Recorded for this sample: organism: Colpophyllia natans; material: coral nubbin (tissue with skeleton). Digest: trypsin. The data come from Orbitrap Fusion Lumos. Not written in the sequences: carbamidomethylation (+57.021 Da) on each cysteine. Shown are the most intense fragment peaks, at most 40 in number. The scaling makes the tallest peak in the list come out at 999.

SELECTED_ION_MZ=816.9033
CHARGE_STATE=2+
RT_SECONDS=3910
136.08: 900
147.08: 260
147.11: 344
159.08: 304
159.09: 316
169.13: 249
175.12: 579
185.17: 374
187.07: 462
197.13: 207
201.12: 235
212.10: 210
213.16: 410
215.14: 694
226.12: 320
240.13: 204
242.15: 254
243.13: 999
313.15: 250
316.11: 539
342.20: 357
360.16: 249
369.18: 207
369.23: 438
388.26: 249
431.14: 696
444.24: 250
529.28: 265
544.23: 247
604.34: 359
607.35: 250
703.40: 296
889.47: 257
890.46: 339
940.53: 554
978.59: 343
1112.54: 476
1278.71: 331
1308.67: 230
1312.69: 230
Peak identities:
- y1, 147.08
- y3, 388.26
- y5, 604.34
- y6, 703.40
- y7, 889.47
- b2, 187.07
- b3, 316.11
- b4, 431.14
- b5, 544.23
- y2-H2O, 242.15
- y2-NH3, 243.13
- a2, 159.08
- imm(W), 159.09
First choice: DAEDIEAWVSEKLQ, probability 90%
Elemental formula: C71H109N17O27
Mass error: +14.8 ppm
Intensity explained: 36%
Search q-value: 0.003
Specificity: one end was not made by the enzyme
Order not fixed by the main ion series: D1-A2, E6-A7, S10-E11, K12-L13